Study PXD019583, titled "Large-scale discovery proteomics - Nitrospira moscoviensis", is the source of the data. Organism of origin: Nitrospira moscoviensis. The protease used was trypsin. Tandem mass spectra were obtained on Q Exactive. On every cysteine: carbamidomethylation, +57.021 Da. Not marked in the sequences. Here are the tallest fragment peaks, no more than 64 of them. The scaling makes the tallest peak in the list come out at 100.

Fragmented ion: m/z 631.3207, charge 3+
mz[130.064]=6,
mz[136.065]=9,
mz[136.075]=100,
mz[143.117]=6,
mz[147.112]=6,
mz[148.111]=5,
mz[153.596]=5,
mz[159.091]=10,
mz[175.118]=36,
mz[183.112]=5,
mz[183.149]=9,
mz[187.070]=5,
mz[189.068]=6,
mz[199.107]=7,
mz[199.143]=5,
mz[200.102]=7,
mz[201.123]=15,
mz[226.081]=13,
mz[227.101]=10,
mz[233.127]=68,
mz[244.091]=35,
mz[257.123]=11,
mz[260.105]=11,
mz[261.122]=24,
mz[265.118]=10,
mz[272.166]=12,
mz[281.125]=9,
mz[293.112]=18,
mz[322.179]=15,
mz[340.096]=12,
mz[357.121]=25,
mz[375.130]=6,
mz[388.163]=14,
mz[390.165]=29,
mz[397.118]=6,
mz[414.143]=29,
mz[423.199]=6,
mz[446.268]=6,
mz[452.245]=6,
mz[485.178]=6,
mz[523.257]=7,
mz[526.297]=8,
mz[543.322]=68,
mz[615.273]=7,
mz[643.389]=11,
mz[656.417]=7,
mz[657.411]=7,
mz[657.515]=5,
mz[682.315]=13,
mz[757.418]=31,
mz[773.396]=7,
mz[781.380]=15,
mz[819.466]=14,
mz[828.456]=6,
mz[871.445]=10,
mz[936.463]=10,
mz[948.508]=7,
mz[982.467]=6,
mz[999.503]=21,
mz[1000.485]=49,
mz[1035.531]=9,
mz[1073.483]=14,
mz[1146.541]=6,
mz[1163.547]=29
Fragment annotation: 175.118: y1, 446.268: y4, 543.322: y5, 272.166: y5 2+, 656.417: y6, 819.466: y7, 948.508: y8, 423.199: b4, 682.315: b7, 781.380: b8, 1073.483: b10, 526.297: y5-NH3, 143.117: a2, 136.075: immonium Y
Ranking: {"VAHDTTGVYEYLPASIR": 0.99}
Theoretical neutral mass: 1890.9476 Da
Error: -3.9 ppm
Protein match: Demethylmenaquinone methyltransferase (ubiE, A0A0K2G7J7)
Residues: 205-221
Residues whose order the peaks leave open: V1-D4, T5-G7, A14-I16